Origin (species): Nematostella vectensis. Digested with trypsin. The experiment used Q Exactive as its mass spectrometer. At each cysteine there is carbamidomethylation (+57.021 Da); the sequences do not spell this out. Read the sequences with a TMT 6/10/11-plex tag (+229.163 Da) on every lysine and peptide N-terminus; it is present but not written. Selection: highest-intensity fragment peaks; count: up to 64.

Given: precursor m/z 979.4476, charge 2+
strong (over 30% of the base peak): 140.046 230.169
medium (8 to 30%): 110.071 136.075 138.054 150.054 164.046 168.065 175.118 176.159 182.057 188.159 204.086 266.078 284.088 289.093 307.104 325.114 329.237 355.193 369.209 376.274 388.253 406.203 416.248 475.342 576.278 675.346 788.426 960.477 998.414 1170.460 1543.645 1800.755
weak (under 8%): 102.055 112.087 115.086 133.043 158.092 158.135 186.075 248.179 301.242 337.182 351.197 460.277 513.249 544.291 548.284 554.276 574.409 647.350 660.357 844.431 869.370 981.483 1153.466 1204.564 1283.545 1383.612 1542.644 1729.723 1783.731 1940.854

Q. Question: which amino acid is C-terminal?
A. Arginine, written R.

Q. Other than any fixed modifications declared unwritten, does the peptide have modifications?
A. No, there is none to report.

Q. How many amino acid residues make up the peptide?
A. Peptide length = 15 residues.

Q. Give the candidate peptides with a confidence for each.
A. {"WCVIGDENYGEGSSR": "99%"}

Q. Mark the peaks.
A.
Imm-E	102.055
Imm-R-NH3	112.087
Imm-C(cam)	133.043
Imm-Y	136.075
y1-NH3	158.092
y1	175.118
whole tag	230.169
a1	388.253
y4	406.203
b1	416.248
a2	548.284
b2	576.278
a3	647.350
b3	675.346
b4	788.426
y8	869.370
b6	960.477
y9	998.414
y11	1170.460
y12	1283.545
y14	1542.644

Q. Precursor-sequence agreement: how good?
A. Referenced to the computed m/z of 979.4492, the error is -1.7 ppm.

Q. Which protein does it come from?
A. aconitate hydratase (NEMVEDRAFT_v1g179073, A7RKR4), residues 560 to 574.